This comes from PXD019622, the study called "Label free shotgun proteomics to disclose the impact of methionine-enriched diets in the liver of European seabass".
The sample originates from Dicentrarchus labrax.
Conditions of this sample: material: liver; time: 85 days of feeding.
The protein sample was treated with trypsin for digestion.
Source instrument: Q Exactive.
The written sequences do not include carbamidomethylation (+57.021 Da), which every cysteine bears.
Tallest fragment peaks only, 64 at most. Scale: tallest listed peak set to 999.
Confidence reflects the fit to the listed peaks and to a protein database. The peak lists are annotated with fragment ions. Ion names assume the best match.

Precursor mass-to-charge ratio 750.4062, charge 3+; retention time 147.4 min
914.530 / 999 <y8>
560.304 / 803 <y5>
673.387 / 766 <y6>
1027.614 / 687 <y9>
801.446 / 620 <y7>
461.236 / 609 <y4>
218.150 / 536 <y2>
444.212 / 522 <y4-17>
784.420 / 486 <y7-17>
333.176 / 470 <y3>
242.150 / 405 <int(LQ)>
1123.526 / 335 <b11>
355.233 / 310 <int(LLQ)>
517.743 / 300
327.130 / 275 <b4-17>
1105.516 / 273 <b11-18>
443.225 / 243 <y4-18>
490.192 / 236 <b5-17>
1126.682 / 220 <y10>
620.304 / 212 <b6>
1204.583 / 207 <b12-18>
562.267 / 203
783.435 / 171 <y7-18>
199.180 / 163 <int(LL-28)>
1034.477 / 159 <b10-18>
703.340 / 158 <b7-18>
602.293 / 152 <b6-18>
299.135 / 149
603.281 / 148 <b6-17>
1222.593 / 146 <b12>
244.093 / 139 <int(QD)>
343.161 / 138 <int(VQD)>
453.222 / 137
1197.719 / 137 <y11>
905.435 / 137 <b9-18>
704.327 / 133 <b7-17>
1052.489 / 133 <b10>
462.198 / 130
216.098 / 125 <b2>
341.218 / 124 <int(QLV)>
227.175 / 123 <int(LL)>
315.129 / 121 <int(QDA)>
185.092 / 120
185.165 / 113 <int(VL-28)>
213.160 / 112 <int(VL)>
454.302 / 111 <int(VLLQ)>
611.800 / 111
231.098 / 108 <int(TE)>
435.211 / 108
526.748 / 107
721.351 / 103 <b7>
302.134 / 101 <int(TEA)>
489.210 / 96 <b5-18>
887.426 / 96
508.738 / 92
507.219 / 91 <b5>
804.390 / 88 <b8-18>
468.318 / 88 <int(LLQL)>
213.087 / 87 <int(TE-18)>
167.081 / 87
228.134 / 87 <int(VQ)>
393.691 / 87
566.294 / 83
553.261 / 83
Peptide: QSGAYLTTTEAVLLQLVQDAK, probability 0.99
Modified residues: none | Elemental formula: C99H165N25O34 | Calculated monoisotopic mass: 2248.1951 Da | Explained intensity: 87% | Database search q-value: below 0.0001 | Neutral mass: 2248.197 Da